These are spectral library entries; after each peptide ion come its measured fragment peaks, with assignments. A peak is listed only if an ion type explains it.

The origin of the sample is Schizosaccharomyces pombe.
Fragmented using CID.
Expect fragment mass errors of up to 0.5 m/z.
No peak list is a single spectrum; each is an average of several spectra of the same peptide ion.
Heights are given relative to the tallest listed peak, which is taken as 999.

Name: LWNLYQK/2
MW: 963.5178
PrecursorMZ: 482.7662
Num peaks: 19
272.30 146 a2
275.30 23 y2
300.00 247 b2
414.30 64 b3
415.40 18 b3 isotope
438.10 164 y3
439.30 26 y3 isotope
527.10 58 b4
528.20 22 b4 isotope
551.30 124 y4
648.30 48 y5-NH3
649.30 20 y5-NH3 isotope
665.30 999 y5
666.40 300 y5 isotope
690.40 21 b5
801.40 29 b6-NH3
818.40 52 b6
851.40 104 y6
852.40 53 y6 isotope
Probability: 99%

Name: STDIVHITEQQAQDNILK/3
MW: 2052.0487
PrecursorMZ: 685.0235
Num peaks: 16
529.30 227 y9 2+
563.00 309 b10 2+
602.40 337 y5
627.10 794 b11 2+
653.50 199 b6 or b12-H2O 2+
662.50 967 b12 2+
726.40 276 b13 2+
730.60 471 y6
731.60 264 y6 isotope
801.30 760 y7
867.50 261 b8
897.40 293 b16 2+
929.50 217 y8
933.30 332 y16 2+
954.10 999 b17 2+
996.50 161 b9
Probability: 99%

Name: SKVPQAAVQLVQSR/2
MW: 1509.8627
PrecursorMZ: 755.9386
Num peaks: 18
297.20 65 b3-H2O
315.30 111 b3
390.30 56 y3
489.40 50 y4
598.80 486 y11 2+
602.30 51 y5
611.50 41 b6
648.60 179 y12 2+
664.30 35 b7-H2O
730.30 148 y6
746.90 461 precursor-H2O 2+
829.60 124 y7
900.30 152 y8
971.70 141 y9
1196.60 999 y11
1197.70 458 y11 isotope
1295.70 52 y12
1296.70 34 y12 isotope
Probability: 99%

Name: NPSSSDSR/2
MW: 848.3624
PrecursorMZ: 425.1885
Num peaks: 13
175.10 61 y1
195.10 42 b2-NH3
212.10 50 b2
262.20 235 y2
299.10 23 b3
368.10 169 b4-H2O or y7 2+
377.30 50 y3
416.30 999 precursor-H2O 2+
464.10 48 y4
551.20 72 y5
570.20 55 b6-H2O
588.10 164 b6
638.20 97 y6
Probability: 99%

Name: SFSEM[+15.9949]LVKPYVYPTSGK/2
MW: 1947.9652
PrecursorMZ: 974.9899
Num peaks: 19
489.30 315 y5
634.30 79 y6-H2O
652.30 270 y6
750.10 132 y13 2+
792.30 167 b7-H2O
810.30 153 b7
858.00 123 y15 2+
931.50 115 y16 2+
1011.40 999 y9
1012.50 483 y9 isotope
1121.60 104 y10-H2O
1139.50 614 y10
1140.70 387 y10 isotope
1238.70 177 y11
1239.70 108 y11 isotope
1297.60 124 b11
1298.70 97 b11 isotope
1351.60 96 y12
1460.50 217 b12
Probability: 99%

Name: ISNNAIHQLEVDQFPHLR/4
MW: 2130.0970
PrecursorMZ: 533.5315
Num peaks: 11
201.10 54 b2
500.10 47 b5
506.20 175 y8 2+
522.40 232 y4
545.00 136 y13 3+
568.50 155 y14 3+
570.80 76 y9 2+
606.70 111 y15 3+
644.70 999 y16 3+
667.70 259 b12 2+ or y17-H2O 3+
673.40 890 y17 3+
Probability: 99%